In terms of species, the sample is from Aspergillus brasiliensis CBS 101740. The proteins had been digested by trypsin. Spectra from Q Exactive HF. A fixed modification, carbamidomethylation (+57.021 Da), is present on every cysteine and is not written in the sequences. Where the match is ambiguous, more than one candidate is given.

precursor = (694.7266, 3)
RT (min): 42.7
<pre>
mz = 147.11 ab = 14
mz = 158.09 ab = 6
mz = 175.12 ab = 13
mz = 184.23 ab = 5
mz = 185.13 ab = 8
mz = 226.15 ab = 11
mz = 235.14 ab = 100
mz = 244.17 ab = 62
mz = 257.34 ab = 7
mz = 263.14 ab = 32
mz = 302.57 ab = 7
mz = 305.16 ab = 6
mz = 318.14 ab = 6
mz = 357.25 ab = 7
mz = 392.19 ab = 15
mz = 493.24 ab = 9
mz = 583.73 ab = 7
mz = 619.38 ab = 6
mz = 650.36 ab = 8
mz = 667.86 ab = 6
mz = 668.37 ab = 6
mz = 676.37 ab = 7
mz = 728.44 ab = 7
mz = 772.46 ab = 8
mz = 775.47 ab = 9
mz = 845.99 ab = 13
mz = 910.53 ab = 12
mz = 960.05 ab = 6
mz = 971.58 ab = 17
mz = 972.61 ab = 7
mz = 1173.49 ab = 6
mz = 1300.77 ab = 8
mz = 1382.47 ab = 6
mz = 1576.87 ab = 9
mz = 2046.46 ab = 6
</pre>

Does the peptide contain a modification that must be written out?
None to report.

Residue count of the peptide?
It contains 19 residues.

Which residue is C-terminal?
K = lysine.

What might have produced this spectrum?
YVEFGTTGKKPVGVYVLPK [99%]

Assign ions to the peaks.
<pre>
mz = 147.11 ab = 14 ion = y1
mz = 158.09 ab = 6 ion = n/a
mz = 175.12 ab = 13 ion = n/a
mz = 184.23 ab = 5 ion = n/a
mz = 185.13 ab = 8 ion = n/a
mz = 226.15 ab = 11 ion = y2-18
mz = 235.14 ab = 100 ion = a2
mz = 244.17 ab = 62 ion = y2
mz = 257.34 ab = 7 ion = n/a
mz = 263.14 ab = 32 ion = b2
mz = 302.57 ab = 7 ion = n/a
mz = 305.16 ab = 6 ion = n/a
mz = 318.14 ab = 6 ion = n/a
mz = 357.25 ab = 7 ion = y3
mz = 392.19 ab = 15 ion = n/a
mz = 493.24 ab = 9 ion = n/a
mz = 583.73 ab = 7 ion = n/a
mz = 619.38 ab = 6 ion = y5
mz = 650.36 ab = 8 ion = n/a
mz = 667.86 ab = 6 ion = n/a
mz = 668.37 ab = 6 ion = n/a
mz = 676.37 ab = 7 ion = n/a
mz = 728.44 ab = 7 ion = n/a
mz = 772.46 ab = 8 ion = y15^2+
mz = 775.47 ab = 9 ion = y7
mz = 845.99 ab = 13 ion = y16^2+
mz = 910.53 ab = 12 ion = y17^2+
mz = 960.05 ab = 6 ion = y18^2+
mz = 971.58 ab = 17 ion = y9
mz = 972.61 ab = 7 ion = n/a
mz = 1173.49 ab = 6 ion = n/a
mz = 1300.77 ab = 8 ion = n/a
mz = 1382.47 ab = 6 ion = n/a
mz = 1576.87 ab = 9 ion = n/a
mz = 2046.46 ab = 6 ion = n/a
</pre>

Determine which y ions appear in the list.
y1, y2, y3, y5, y7, y9, y15, y16, y17 and y18.

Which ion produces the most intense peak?
m/z 235.14 is labelled a2, which refers to the first 2 residues (YV), charge 1+, minus CO.

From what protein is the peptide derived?
Adenosylhomocysteinase (ASPBRDRAFT_523937, A0A1L9UR08), residues 387 to 405.

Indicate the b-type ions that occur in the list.
b2.